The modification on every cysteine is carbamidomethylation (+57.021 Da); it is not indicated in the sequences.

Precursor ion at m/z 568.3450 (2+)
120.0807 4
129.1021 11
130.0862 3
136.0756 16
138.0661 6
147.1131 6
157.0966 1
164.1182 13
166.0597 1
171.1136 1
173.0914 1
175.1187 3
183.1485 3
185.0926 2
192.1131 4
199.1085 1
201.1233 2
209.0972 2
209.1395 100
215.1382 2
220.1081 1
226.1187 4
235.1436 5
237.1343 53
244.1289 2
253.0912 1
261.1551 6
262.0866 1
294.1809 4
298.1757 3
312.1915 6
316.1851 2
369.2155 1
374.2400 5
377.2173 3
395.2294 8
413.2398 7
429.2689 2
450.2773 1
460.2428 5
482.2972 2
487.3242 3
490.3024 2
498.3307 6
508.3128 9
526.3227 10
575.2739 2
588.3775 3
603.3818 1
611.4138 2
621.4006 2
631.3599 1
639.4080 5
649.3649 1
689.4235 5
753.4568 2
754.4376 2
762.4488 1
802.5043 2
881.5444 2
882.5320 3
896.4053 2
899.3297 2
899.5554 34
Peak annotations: 147.1131 = y1; 261.1551 = y2; 374.2400 = y3; 487.3242 = y4; 588.3775 = y5; 689.4235 = y6; 802.5043 = y7; 899.5554 = y8; 450.2773 = y8^2+; 237.1343 = b2; 649.3649 = b6; 762.4488 = b7; 129.1021 = y1-18; 130.0862 = y1-17; 244.1289 = y2-17; 881.5444 = y8-18; 882.5320 = y8-17; 631.3599 = b6-18; 316.1851 = b6-18^2+; 209.1395 = a2; 215.1382 = internal LT; 294.1809 = internal PLT-18; 312.1915 = internal PLT; 413.2398 = internal PLTT; 429.2689 = internal LTTL; 526.3227 = internal PLTTL; 639.4080 = internal PLTTLL
Proposed peptide: HVPLTTLLNK (prob. 0.99)
Molecular formula: C52H90N14O14 | Calculated monoisotopic mass: 1134.6761 Da | Mass error: -0.6 ppm | Cleavages seen: 8 of 9 | Source protein: Arsenate reductase or related protein (Glutaredoxin family) (arsC3, Q1LNH2) | Position in protein: 49-58 | Precursor neutral mass: 1134.675 Da | Order not fixed by the main ion series: H1-V2

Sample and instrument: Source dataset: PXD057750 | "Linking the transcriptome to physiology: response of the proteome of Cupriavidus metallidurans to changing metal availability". Biological source: Cupriavidus metallidurans CH34. Sample conditions: medium: Tris-buffered mineral salt medium with sodium gluconate. Enzyme used for proteolysis: trypsin. Spectra from Orbitrap Exploris 480, fragmentation method HCD.